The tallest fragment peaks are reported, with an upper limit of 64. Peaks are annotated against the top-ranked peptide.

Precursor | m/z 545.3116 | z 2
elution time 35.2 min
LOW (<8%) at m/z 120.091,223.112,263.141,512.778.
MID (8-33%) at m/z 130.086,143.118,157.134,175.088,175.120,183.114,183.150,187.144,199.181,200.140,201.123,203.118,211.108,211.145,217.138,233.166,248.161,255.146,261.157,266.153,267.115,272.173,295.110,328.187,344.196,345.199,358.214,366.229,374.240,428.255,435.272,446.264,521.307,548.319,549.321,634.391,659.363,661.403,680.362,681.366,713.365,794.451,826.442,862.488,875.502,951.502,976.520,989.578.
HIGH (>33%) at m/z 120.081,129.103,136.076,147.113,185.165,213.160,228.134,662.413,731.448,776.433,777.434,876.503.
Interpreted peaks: 147.113: y1 | 261.157: y2 | 374.240: y3 | 521.307: y4 | 634.391: y5 | 731.448: y6 | 366.229: y6++ | 862.488: y7 | 976.520: y8 | 228.134: b2 | 129.103: y1-H2O | 130.086: y1-NH3 | 211.108: b2-NH3 | 200.140: a2 | 358.214: internal-PLF | 120.081: immonium F
Proposed peptide: LNMPLFINK
Posterior probability: 99%
Molecular formula: C51H84N12O12S
Monoisotopic mass: 1088.6052 Da
Precursor mass error: +3.1 ppm
Explained intensity: 34%
Cleavages seen: 8 of 8
Measured neutral mass: 1088.609 Da
Likely interfering peptide: VLVDIYIPR, 2+, precursor 544.33. Ions: 175.120: y1 | 213.160: b2 | 272.173: y2 | 548.319: y4 | 661.403: y5 | 776.433: y6 | 875.502: y7

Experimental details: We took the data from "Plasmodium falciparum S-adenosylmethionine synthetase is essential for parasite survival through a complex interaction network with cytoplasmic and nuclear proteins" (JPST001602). Experimental condition: organism: Plasmodium falciparum; strain: NF54; extract: streptavidin pull-down of biotinylated proteins; method: nanoLC-MS/MS Orbitrap Exploris 480 DDA positive mode. Enzyme used for proteolysis: trypsin. Fragmentation technique: HCD.